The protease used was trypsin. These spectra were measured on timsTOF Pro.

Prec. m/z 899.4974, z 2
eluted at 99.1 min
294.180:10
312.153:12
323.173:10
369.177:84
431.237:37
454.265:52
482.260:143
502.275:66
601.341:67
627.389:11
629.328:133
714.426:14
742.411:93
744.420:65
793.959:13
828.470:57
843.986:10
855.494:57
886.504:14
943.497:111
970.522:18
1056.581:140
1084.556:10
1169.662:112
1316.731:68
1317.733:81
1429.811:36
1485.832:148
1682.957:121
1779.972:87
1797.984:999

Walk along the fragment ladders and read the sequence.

A neutral mass of 1796.980 Da follows from the precursor at m/z 899.4974 with charge 2+.

Here is the y series, read from the C-terminus and starting from water plus a proton (19.018):
y2 294.180: +275.162 = a gap that fits F + K (order open)
y3 431.237: +137.057 = H
y4 502.275: +71.038 = A
y5 601.341: +99.066 = V
y6 714.426: +113.085 = L/I
y7 828.470: +114.044 = N
y8 943.497: +115.027 = D
y9 1056.581: +113.084 = L/I
y10 1169.662: +113.081 = L/I
y11 1316.731: +147.069 = F
y12 1429.811: +113.080 = L/I
y? 1682.957: +253.146 = a gap that fits P + R (order open)
From the last y ion to the whole peptide (MH+): 115.03 = D

The b series goes from the N-terminus, and its starting value is a proton (1.007):
b? 312.153: +311.146 = an open gap
b? 369.177: +57.024 = G
b? 482.260: +113.083 = L/I
b? 629.328: +147.068 = F
b? 742.411: +113.083 = L/I
b? 855.494: +113.083 = L/I
b? 970.522: +115.028 = D
b? 1084.556: +114.034 = N

Across the two ladders, b 312.153 to the complement of y 1682.957: 196.12 = a gap that fits P + V (order open)

Putting the steps together: D[196.12 Da]GLFLLDNLVAH[275.162 Da]. This is not a full sequence. L is written for L/I.

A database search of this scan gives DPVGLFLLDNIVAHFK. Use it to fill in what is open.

196.12 = PV (calculated 196.121)
275.162 = FK (calculated 275.163)
Whole peptide: calculated 1796.983 Da, measured 1796.980.

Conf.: confident
Ion assignments: prec at 1797.984, b5 at 482.260, y9 at 1056.581, b6 at 629.328, y15 at 1682.957, y10 at 1169.662, y8 at 943.497, b7 at 742.411, b4 at 369.177, y11 13C at 1317.733, y11 at 1316.731, y5 at 601.341, y4 at 502.275, b8 at 855.494, y7 at 828.470, a5 at 454.265, y3 at 431.237, y12 at 1429.811, b9 at 970.522, y6 at 714.426, b3 at 312.153, int PVGLFL at 627.389, y2 at 294.180, b10 at 1084.556